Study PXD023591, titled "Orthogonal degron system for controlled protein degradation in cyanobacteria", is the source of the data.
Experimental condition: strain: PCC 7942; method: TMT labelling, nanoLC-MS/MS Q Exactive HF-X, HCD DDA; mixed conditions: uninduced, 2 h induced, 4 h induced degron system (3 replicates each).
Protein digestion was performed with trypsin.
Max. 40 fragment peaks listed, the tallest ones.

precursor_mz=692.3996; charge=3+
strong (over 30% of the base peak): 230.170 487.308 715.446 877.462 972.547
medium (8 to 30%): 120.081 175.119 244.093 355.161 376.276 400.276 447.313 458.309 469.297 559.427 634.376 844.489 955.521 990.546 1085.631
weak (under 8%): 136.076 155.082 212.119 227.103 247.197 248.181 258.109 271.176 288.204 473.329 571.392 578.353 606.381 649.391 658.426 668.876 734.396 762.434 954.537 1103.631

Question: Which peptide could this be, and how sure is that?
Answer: (tmt)-GLSFQDLIQEGSLGLIR
Certainty: high

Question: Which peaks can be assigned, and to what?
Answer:
120.08,Imm-F
175.12,y1
230.17,whole tag
244.09,int. QD
258.11,int. QE
271.18,y2-NH3
288.20,y2
400.28,b2
458.31,y4
469.30,b3-H2O
487.31,b3
571.39,y5
606.38,a4
634.38,b4
658.43,y6
715.45,y7
762.43,b5
844.49,y8
877.46,b6
954.54,y9-H2O
955.52,y9-NH3
972.55,y9
990.55,b7
1085.63,y10
1103.63,b8

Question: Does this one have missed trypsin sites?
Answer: There are none.

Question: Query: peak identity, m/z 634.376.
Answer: The ion observed at m/z 634.376 is b4. It represents the first 4 residues (GLSF), charge 1+.

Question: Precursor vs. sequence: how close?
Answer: The mass error is +6.9 ppm, as the calculated m/z is 692.3948.

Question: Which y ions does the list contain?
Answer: y1, y2, y4, y5, y6, y7, y8, y9 and y10.